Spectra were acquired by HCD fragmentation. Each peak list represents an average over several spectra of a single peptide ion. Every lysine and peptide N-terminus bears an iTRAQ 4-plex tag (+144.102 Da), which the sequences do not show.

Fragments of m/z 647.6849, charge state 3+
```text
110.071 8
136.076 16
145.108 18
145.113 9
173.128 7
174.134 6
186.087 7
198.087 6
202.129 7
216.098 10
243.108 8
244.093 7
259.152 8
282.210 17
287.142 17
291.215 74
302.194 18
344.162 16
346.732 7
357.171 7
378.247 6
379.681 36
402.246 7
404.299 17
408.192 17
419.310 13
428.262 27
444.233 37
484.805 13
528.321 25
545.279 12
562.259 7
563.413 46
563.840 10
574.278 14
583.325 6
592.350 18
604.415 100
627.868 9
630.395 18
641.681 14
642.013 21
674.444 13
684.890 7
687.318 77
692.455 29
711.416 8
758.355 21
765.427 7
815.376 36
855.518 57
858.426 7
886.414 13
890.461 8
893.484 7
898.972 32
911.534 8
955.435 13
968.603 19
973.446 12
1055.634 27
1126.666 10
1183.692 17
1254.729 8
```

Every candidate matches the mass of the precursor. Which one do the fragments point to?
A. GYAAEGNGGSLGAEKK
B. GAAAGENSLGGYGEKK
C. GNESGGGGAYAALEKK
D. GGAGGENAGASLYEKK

D fits best.

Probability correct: 0.99
Fragment annotation: b7+ at 687.318, y1+ at 291.215, y4+ at 855.518, y2+ at 563.413, b5+ at 444.233, b9+ at 815.376, y3+ at 692.455, y6+ at 1055.634, y4++ at 428.262, y6++ at 528.321, b8+ at 758.355, precursor-NH3+++ at 642.013, y5+ at 968.603, y8++ at 592.350, a3+ at 302.194, cleaved tag at 145.108, y2++ at 282.210, y8+ at 1183.692, immonium Y at 136.076, precursor-H2O+++ at 641.681, b11-H2O+ at 955.435, y5++ at 484.805, y3-H2O+ at 674.444, b10+ at 886.414, b11+ at 973.446, y7+ at 1126.666, int GAS at 216.098, y7++ at 563.840, y9++ at 627.868, int NAG at 243.108, y9+ at 1254.729, b2+ at 259.152, int NA at 186.087, b1+ at 202.129, int EN at 244.093, int EK at 402.246, a10+ at 858.426, y10++ at 684.890, y3++ at 346.732, a1+ at 174.134, int GAS-H2O at 198.087